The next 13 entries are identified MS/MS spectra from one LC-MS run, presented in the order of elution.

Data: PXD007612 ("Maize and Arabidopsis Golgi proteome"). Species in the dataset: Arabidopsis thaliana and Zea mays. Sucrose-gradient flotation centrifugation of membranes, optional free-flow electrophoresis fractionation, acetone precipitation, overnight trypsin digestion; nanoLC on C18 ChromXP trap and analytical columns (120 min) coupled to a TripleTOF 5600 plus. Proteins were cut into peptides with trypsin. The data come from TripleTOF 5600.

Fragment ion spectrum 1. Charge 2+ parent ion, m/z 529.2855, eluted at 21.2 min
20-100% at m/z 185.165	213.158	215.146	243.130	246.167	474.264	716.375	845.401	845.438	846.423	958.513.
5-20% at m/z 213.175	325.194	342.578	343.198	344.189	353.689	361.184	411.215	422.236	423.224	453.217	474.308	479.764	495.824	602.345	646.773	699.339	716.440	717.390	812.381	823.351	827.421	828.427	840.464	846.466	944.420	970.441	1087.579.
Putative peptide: VLENQIDAR (0.99)
Modifications: none
Share of listed intensity explained: 52%
What each peak is: 716.38: y6; 845.40: y7; 246.17: y2; 213.16: b2; 185.17: a2; 958.51: y8; 474.26: y4; 699.34: y6-NH3; 602.35: y5; 361.18: y3; 479.76: y8++; 423.22: y7++; 827.42: y7-H2O; 717.39: y6 M+1

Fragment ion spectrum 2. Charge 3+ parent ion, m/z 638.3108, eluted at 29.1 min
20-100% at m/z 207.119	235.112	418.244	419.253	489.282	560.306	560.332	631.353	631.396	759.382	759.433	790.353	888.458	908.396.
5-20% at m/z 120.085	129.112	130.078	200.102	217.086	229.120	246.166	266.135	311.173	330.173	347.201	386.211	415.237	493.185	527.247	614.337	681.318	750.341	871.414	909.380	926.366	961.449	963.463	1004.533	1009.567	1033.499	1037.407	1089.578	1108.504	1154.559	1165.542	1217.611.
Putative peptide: SFEM[+15.9949]GKETVEQAAAATAR (0.99)
Modifications: oxidation on M4
Share of listed intensity explained: 56%
What each peak is: 489.28: y5; 631.35: y7; 560.31: y6; 888.46: y9; 759.43: y8; 207.12: a2; 418.24: y4; 908.40: b8-H2O; 235.11: b2; 926.37: b8; 871.41: y9-NH3; 129.11: immonium R; 909.38: b8-NH3; 614.34: y7-NH3; 1217.61: y12; 330.17: y3-NH3; 347.20: y3; 493.19: b4-H2O; 200.10: internal QA; 229.12: internal VE

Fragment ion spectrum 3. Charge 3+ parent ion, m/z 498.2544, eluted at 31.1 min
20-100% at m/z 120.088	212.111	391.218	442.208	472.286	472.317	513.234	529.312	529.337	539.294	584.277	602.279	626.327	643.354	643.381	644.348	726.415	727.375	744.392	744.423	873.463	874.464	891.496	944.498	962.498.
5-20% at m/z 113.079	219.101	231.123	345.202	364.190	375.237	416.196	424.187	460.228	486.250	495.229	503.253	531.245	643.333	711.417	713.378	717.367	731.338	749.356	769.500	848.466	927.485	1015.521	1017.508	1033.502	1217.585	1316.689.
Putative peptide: ASATEAAFTNGPSLR (0.99)
Modifications: none
Share of listed intensity explained: 64%
What each peak is: 643.35: y6; 529.31: y5; 472.29: y4; 626.33: y6-NH3; 513.23: b6-H2O; 584.28: b7-H2O; 727.38: y7-NH3; 891.50: y8; 442.21: b5-H2O; 874.46: y8-NH3; 212.11: b3-H2O; 744.39: y7; 944.50: y9-H2O; 644.35: y6 M+1; 873.46: y8-H2O; 602.28: b7; 962.50: y9; 726.42: y7-H2O; 531.25: b6; 364.19: y7-NH3++; 375.24: y3; 731.34: b8-H2O; 503.25: a6; 1316.69: y13-H2O; 749.36: b8; 1015.52: y10-H2O; 1033.50: y10

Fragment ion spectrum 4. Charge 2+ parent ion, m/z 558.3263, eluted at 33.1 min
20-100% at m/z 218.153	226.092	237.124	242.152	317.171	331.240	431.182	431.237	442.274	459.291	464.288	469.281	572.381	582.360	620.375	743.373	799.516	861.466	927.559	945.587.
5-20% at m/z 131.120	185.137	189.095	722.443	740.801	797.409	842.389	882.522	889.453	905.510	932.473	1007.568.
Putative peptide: TSQNILQLAK (0.99)
Modifications: none
Share of listed intensity explained: 52%
What each peak is: 572.38: y5; 799.52: y7; 459.29: y4; 927.56: y8; 431.18: b4; 469.28: internal QNIL; 218.15: y2; 242.15: internal LQ; 331.24: y3; 442.27: y4-NH3; 464.29: y8++; 189.10: b2

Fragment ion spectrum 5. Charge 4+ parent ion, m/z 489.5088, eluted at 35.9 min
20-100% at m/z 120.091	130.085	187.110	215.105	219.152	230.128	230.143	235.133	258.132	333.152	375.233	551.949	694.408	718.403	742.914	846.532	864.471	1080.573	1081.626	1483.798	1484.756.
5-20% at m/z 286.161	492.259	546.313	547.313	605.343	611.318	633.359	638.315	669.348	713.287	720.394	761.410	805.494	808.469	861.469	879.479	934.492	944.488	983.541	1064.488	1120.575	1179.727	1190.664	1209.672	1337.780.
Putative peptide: DVAWFANAPHKELTVEK (0.90)
Modifications: none
Share of listed intensity explained: 42%
What each peak is: 1483.80: y13; 187.11: a2; 215.11: b2; 333.15: internal FAN; 230.13: y4-NH3++; 718.40: y6; 846.53: y7; 1080.57: y9; 130.09: y1-NH3; 375.23: y3; 492.26: internal PHKE; 605.34: internal PHKEL; 633.36: y11++; 983.54: y8

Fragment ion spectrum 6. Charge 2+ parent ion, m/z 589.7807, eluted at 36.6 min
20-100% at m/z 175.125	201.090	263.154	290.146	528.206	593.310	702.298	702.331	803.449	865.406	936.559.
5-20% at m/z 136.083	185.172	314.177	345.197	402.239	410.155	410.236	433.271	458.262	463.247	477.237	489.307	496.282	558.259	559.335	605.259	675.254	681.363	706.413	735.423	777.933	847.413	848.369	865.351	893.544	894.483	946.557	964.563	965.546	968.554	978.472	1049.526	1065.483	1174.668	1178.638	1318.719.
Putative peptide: EALYPWEDR (0.99)
Modifications: none
Share of listed intensity explained: 37%
What each peak is: 702.33: y5; 865.41: y6; 201.09: b2; 175.13: y1; 290.15: y2; 605.26: y4; 314.18: b3; 978.47: y7; 848.37: y6-NH3; 477.24: b4; 847.41: y6-H2O; 1049.53: y8

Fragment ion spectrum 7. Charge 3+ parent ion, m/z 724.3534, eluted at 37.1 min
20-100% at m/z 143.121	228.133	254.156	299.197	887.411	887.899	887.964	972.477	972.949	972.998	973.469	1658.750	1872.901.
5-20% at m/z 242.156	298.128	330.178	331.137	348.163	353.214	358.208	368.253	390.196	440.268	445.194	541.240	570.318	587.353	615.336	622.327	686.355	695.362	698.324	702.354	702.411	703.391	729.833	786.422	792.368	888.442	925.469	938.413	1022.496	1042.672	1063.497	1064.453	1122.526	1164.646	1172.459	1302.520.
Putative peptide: AGVAVDSIEFTYTDDAGQRR (0.90)
Modifications: none
Share of listed intensity explained: 47%
What each peak is: 1872.90: y16; 887.41: y15++; 1658.75: y14; 228.13: b3; 887.90: y15++ M+1; 972.48: y17++; 702.35: y6; 729.83: y12++; 587.35: y5; 445.19: internal DSIE; 1064.45: y9-NH3; 695.36: b8-H2O; 390.20: internal IEF; 541.24: y9++; 570.32: y5-NH3; 1063.50: y9-H2O

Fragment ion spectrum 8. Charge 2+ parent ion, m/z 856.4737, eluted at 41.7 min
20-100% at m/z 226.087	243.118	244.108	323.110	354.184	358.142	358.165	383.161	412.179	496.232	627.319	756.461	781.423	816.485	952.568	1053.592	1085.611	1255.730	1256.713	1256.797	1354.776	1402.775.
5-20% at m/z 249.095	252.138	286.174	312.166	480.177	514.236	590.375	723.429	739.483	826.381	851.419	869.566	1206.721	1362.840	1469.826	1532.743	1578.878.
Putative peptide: NQDVGLSELPATVAAVK (0.90)
Modifications: none
Share of listed intensity explained: 48%
What each peak is: 756.46: y8; 358.14: b3; 1085.61: y11; 243.12: b2; 627.32: b6; 1256.71: y13 M+1; 1255.73: y13; 226.09: b2-NH3; 1354.78: y14; 496.23: b5-H2O; 514.24: b5; 826.38: b8-NH3; 869.57: y9; 1469.83: y15

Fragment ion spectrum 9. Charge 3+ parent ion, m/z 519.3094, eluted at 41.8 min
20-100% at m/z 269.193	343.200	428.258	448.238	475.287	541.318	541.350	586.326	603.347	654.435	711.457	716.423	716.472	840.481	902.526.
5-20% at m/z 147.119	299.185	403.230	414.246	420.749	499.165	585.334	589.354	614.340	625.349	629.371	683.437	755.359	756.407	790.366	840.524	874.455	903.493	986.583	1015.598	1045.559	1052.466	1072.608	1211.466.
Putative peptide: KADLILGEIQSQIK (0.99)
Modifications: none
Share of listed intensity explained: 62%
What each peak is: 840.48: b8; 475.29: y4; 541.35: b5; 654.44: b6; 603.35: y5; 586.33: y5-NH3; 541.32: b10++; 716.42: y6; 428.26: b4; 902.53: y8; 711.46: b7; 414.25: y7-H2O++; 585.33: y5-H2O; 420.75: b8++; 147.12: y1; 1015.60: y9

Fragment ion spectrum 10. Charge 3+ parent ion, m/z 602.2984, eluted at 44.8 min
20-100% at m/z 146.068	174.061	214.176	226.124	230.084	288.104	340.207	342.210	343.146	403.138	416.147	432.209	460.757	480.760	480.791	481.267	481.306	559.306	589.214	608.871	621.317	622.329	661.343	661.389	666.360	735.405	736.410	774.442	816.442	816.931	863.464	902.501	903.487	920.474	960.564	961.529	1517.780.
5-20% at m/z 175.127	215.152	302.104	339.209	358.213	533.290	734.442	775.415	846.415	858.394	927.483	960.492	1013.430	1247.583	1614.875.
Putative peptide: [+42.0106]-MNDADVSKQIQQMVR (0.99)
Modifications: acetylation on the N-terminus
Share of listed intensity explained: 37%
What each peak is: 661.34: y5; 902.50: y7; 174.06: b1; 666.36: y11++; 288.10: b2; 774.44: y6; 1517.78: y13; 816.44: y14++; 608.87: y10++; 403.14: b3; 559.31: y9++; 146.07: a1; 416.15: internal NDAD; 589.21: b5; 816.93: y14++ M+1; 175.13: y1; 533.29: y4; 302.10: internal DAD; 1013.43: b9-H2O

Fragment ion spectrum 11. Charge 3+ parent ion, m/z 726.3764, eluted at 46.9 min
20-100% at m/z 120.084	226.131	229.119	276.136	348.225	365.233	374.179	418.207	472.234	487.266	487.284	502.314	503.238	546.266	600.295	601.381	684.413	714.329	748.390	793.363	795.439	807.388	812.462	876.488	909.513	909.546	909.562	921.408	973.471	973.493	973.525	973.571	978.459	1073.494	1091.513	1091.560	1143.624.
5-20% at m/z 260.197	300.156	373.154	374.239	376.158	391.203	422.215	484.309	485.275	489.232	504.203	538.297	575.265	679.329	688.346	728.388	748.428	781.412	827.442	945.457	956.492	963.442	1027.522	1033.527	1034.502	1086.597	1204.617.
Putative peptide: GAFAAQM[+15.9949]IDLGLPQM[+15.9949]VQNLK (0.99)
Modifications: oxidation on M7 and oxidation on M15
Share of listed intensity explained: 53%
What each peak is: 909.51: y8-CH4SO; 487.27: y8++; 973.53: y8; 601.38: y5; 502.31: y4; 1091.51: b11; 276.14: b3; 684.41: y6-CH4SO; 1143.62: y10; 748.39: y6; 418.21: b5; 714.33: internal PQM[+15.9949]VQN; 876.49: y7; 546.27: b6; 921.41: b9; 1073.49: b11-H2O; 812.46: y7-CH4SO; 503.24: internal QM[+15.9949]VQ; 373.15: internal PQM[+15.9949]; 1086.60: y9; 489.23: internal M[+15.9949]IDL; 956.49: y8-NH3; 485.28: y4-NH3; 1027.52: b11-CH4SO; 1204.62: b12; 374.24: y3; 1034.50: b10; 260.20: y2; 376.16: internal M[+15.9949]ID

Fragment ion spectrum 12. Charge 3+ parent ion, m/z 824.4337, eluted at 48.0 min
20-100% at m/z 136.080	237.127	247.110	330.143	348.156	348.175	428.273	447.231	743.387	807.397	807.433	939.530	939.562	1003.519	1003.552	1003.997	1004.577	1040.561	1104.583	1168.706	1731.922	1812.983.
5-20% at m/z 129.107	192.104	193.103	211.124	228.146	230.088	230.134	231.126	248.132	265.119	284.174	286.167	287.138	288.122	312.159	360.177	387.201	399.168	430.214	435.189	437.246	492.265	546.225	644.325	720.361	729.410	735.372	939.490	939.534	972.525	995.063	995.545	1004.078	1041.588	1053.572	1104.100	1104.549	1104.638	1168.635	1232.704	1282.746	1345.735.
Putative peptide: YTTVQFTGEVLKTPVSLDM[+15.9949]LGR (0.99)
Modifications: oxidation on M19
Share of listed intensity explained: 52%
What each peak is: 939.53: y9-CH4SO; 348.16: b3-H2O; 1003.52: y9; 237.13: a2; 136.08: a1; 247.11: b2-H2O; 1104.58: y10; 1731.92: y16; 1004.00: y18++; 1040.56: y10-CH4SO; 807.40: y7; 807.43: y15-NH3++; 447.23: b4-H2O; 492.27: y4; 995.55: y18-NH3++; 1053.57: y19++; 1345.74: y12; 265.12: b2; 288.12: internal TGE; 1232.70: y11; 995.06: y18-H2O++; 435.19: internal FTGE; 720.36: y6; 1104.10: y20++

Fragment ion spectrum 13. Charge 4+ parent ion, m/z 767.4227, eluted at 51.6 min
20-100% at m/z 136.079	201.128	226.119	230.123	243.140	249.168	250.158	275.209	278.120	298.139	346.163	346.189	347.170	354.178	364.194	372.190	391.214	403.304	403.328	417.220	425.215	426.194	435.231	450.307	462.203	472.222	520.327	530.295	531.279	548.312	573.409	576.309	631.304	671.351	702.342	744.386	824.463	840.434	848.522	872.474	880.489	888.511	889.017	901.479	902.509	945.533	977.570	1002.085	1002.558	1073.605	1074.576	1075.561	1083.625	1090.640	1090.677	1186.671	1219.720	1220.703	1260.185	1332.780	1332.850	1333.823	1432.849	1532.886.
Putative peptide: ISYIAPAGQYNLQDTVLELEFQGIKKK (0.99)
Modifications: none
Share of listed intensity explained: 48%
What each peak is: 364.19: b3; 346.19: b3-H2O; 354.18: internal PAGQ; 435.23: internal SYIA; 848.52: y7; 1083.63: y18++; 977.57: y8; 1332.78: y11; 573.41: y5; 548.31: b5; 201.13: b2; 824.46: y14++; 1090.68: y9; 901.48: b9; 1002.09: y17++; 226.12: internal PAG; 403.30: y3; 1260.19: y22++; 1220.70: y10 M+1; 888.51: y15++; 530.30: b5-H2O; 1219.72: y10; 1532.89: y13; 275.21: y2; 1073.61: y9-NH3; 840.43: y22+++; 462.20: internal EFQG; 1074.58: y18-H2O++